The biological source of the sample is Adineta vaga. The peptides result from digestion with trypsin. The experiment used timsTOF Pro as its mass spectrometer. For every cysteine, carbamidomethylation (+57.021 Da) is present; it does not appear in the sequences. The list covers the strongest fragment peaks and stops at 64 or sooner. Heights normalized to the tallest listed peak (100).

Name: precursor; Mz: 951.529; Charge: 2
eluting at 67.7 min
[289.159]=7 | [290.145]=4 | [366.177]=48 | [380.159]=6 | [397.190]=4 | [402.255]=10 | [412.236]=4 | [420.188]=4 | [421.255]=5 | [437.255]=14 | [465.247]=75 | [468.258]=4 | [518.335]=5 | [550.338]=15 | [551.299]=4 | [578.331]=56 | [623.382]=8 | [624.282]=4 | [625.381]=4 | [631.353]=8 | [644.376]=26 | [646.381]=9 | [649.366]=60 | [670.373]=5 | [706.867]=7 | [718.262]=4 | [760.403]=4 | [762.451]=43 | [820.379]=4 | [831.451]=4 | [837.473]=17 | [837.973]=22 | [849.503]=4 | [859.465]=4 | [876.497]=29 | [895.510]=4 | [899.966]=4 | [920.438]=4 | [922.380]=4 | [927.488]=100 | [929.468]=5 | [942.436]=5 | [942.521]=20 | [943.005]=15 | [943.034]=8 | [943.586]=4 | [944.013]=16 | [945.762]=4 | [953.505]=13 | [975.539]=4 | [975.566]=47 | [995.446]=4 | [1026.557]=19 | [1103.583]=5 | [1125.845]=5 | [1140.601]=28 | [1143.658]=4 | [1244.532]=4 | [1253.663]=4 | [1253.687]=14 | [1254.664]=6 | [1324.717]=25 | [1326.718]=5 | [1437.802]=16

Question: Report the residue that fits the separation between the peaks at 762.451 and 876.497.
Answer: The gap equals 114.046 and corresponds to asparagine (N), which has a residue mass of 114.043.

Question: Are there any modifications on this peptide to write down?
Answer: No, nothing to report.

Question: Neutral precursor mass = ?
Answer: It is 1901.043 Da, since (m/z − 1.00728) × 2 gives that value.

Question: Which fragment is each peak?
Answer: 289.159 (y2), 644.376 (y5), 927.488 (y8), 1026.557 (y9), 1140.601 (y10), 1253.687 (y11), 1324.717 (y12), 1437.802 (y13), 837.473 (y15^2), 366.177 (b3), 465.247 (b4), 578.331 (b5), 649.366 (b6), 762.451 (b7), 876.497 (b8), 975.566 (b9), 1143.658 (b11), 631.353 (b6-H2O), 859.465 (b8-NH3), 437.255 (a4), 550.338 (a5), 942.521 (p-H2O^2), 943.005 (p-NH3^2), 421.255 (HVIA internal), 837.973 (y15^2+i)

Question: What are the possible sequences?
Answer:
#1 IDHVIALNVPADEIINR | firm

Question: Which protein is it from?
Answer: GTP:AMP phosphotransferase, mitochondrial (EDS130_LOCUS7006, A0A813VKK6, Adineta ricciae), residues 107 to 123; the same sequence is also encoded elsewhere (other genes: 1).

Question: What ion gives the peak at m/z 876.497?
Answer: The peak at m/z 876.497 is the ion b8, which here means the first 8 residues (IDHVIALN), charge 1+.

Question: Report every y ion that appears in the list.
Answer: y2, y5, y8, y9, y10, y11, y12, y13 and y15.